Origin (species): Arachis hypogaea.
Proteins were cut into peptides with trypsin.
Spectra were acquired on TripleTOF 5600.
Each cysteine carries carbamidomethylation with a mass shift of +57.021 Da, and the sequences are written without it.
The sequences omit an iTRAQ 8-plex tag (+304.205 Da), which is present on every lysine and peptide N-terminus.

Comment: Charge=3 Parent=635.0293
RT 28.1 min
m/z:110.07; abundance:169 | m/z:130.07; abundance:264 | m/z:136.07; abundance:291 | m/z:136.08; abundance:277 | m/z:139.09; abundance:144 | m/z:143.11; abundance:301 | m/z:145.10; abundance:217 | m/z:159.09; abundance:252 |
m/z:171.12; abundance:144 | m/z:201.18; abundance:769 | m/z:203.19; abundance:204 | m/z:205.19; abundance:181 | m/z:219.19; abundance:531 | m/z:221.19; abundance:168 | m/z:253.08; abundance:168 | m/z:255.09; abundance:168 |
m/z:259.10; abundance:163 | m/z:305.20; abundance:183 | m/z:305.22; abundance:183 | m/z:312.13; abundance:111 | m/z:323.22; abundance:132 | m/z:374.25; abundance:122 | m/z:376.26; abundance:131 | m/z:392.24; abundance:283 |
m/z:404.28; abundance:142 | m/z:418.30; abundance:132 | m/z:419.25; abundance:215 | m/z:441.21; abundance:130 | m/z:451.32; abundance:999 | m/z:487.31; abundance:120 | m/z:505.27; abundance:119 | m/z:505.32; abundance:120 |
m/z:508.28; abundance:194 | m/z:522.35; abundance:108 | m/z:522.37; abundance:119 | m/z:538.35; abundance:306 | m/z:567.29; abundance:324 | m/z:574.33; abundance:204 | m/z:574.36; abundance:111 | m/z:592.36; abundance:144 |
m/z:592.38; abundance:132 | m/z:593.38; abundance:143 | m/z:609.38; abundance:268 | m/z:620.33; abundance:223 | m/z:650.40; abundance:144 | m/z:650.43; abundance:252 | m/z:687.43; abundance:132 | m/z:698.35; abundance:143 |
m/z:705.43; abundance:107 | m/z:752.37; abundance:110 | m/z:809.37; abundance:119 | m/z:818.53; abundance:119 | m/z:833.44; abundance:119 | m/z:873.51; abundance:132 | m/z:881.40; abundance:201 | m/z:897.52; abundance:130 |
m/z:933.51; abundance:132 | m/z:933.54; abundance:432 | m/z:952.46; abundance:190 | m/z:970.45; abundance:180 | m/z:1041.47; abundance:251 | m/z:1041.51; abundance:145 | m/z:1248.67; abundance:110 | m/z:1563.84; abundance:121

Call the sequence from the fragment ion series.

The precursor ion (m/z 635.0293, charge 3+) has a neutral mass of 1902.066 Da.

From a start of water plus a proton (19.018), the y ions read from the C-terminal end:
y1 451.32: +432.30 = K(+304.21)
y2 538.35: +87.03 = S
y3 609.38: +71.03 = A
y5 873.51: +264.13 = a gap consistent with T + Y
Delta mass, final y ion to intact peptide (MH+): 1029.56 = a gap that this step does not resolve

b ions: N-terminus first, starting mass one proton (1.007):
b1 392.24: +391.23 = S with the terminal +304.21
b2 505.32: +113.08 = L/I
b3 592.36: +87.04 = S
b5 818.53: +226.17 = maybe L/I + L/I
b6 933.54: +115.01 = D

Given the precursor mass, the b ion at 933.54 and the y ion at 873.51 break bonds that are 97.03 apart: P

These singly charged ions give only part of the sequence: SLS<226.17>DP<264.13>ASK. I and L are not distinguished.

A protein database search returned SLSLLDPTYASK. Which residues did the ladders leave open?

226.17 = LL (calculated 226.168)
264.13 = TY (calculated 264.111)
Peptide mass: 1902.092 Da (calculated).

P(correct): 0.99
Annotation: 136.07 (imm(Y)); 305.20 (y(3)++); 392.24 (b(1)+); 451.32 (y(1)+); 487.31 (b(2)-H2O+); 505.32 (b(2)+); 538.35 (y(2)+); 574.36 (b(3)-H2O+); 592.36 (b(3)+); 609.38 (y(3)+); 687.43 (b(4)-H2O+); 818.53 (b(5)+); 873.51 (y(5)+); 933.54 (b(6)+)